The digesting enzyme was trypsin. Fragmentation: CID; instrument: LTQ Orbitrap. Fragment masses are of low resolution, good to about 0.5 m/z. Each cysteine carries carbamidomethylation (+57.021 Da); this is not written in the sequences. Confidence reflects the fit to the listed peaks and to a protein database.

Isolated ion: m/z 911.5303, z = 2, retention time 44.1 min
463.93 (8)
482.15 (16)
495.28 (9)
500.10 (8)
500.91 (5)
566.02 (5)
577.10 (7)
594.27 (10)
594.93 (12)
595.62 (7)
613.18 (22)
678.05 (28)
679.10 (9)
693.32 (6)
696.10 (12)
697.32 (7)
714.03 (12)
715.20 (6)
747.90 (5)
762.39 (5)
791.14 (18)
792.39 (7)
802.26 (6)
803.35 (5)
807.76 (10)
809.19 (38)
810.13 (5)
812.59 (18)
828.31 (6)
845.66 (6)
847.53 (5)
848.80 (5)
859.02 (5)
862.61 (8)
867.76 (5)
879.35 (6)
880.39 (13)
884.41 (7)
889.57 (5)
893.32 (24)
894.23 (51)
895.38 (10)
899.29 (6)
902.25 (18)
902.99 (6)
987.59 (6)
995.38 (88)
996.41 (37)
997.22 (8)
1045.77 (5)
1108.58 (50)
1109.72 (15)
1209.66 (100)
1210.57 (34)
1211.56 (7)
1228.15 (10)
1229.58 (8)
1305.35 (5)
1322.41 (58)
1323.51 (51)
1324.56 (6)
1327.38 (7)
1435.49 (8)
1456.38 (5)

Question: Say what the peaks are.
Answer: 482.15: b5-H2O | 495.28: y4 | 500.10: b5 | 577.10: y5-NH3 | 594.27: y5 | 613.18: b6 | 693.32: y6 | 696.10: b7-H2O | 714.03: b7 | 715.20: b7 iso1 | 809.19: b8-H2O | 810.13: b8-H2O iso1 | 812.59: y15(2+) | 894.23: y8 | 895.38: y8 iso1 | 902.25: prec-H2O(2+) | 995.38: y9 | 996.41: y9 iso1 | 1108.58: y10 | 1109.72: y10 iso1 | 1209.66: y11 | 1210.57: y11 iso1 | 1322.41: y12 | 1323.51: y12 iso1 | 1435.49: y13

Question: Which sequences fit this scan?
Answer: PTTSILTITSNVVYGKK
Reliability: confident, 99%

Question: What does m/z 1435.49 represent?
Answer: Peak m/z 1435.49 -> y13: the last 13 residues (ILTITSNVVYGKK), charge 1+.

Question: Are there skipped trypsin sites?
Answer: 1, C-terminal to K16.